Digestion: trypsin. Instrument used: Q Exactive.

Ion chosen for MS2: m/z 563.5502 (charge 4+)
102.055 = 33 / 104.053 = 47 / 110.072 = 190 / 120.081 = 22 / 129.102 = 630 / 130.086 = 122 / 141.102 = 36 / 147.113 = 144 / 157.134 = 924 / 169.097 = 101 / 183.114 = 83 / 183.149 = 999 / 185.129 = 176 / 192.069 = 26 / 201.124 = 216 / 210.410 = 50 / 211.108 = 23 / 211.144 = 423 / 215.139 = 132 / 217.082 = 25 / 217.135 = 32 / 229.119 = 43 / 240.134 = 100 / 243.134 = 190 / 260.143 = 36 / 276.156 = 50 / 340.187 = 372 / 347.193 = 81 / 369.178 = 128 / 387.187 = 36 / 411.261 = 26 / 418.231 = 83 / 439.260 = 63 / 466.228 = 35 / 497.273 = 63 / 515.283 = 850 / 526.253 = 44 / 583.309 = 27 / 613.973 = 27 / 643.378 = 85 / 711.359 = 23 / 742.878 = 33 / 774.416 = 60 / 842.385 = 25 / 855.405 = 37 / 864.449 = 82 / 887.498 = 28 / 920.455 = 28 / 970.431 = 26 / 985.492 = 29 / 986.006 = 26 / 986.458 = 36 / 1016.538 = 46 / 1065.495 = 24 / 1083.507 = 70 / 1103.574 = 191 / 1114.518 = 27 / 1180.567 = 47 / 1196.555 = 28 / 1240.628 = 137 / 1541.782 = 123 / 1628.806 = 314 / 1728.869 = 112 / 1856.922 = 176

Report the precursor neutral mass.
2250.172 Da = 4 × (m/z − 1.00728).

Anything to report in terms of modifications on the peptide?
No.

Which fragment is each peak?
102.055 → Imm-E
104.053 → Imm-M
110.072 → Imm-H
120.081 → Imm-F
129.102 → y1-H2O
130.086 → y1-NH3
141.102 → int(PA-CO)
147.113 → y1
157.134 → a2
169.097 → int(PA)
183.149 → int(IP-CO)
185.129 → b2
201.124 → int(EV-CO)
211.108 → int(EV-H2O)
211.144 → int(IP)
215.139 → int(LE-CO)
217.082 → int(SE)
229.119 → int(EV)
240.134 → int(PAA)
243.134 → int(LE)
260.143 → int(MK)
276.156 → y2
340.187 → int(PLE)
347.193 → y3
369.178 → int(PAAE)
418.231 → y4
497.273 → y5-H2O
515.283 → y5
583.309 → int(PLEVSG)
643.378 → y6
742.878 → y13++
774.416 → y7
864.449 → y16++
887.498 → y8
920.455 → y17-NH3++
985.492 → y18++
1016.538 → y9
1103.574 → y10
1240.628 → y11
1541.782 → y14
1628.806 → y15
1856.922 → y17

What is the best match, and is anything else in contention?
1) AIPLEVSGPFHSELMKPAAEK (99%)

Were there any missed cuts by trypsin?
There are none.

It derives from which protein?
Malonyl CoA-acyl carrier protein transacylase (fabD, P71019), residues 191 to 211.

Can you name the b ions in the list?
b2.